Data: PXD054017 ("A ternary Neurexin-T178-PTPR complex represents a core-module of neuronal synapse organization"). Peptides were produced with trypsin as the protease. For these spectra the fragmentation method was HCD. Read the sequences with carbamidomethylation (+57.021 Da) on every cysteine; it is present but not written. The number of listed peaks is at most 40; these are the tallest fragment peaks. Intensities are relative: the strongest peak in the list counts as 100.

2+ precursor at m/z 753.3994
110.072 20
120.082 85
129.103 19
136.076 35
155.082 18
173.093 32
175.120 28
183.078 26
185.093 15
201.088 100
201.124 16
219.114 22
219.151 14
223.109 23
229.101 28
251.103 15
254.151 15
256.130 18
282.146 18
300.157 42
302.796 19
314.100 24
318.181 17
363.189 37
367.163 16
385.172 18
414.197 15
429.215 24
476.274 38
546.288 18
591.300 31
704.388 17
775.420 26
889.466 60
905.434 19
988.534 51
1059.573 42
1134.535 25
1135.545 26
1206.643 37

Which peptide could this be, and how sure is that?
1. EAVFAVNALDISEK 99%

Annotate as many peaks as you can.
120.082,immonium F
129.103,y1-H2O+
173.093,a2+
183.078,b2-H2O+
201.088,b2+
201.124,internal IS
219.114,internal FA
282.146,b3-H2O+
300.157,b3+
318.181,internal AVF
363.189,y3+
414.197,internal NALD
429.215,b4-H2O+
476.274,y4+
591.300,y5+
704.388,y6+
775.420,y7+
889.466,y8+
988.534,y9+
1059.573,y10+
1206.643,y11+

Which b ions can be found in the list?
b2 and b3.

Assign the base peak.
m/z 201.088 is assigned as b2+, that is, the first 2 residues (EA), charge 1+.

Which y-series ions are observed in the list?
y3, y4, y5, y6, y7, y8, y9, y10 and y11.

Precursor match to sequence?
The calculated m/z is 753.3959, so the error is +4.6 ppm.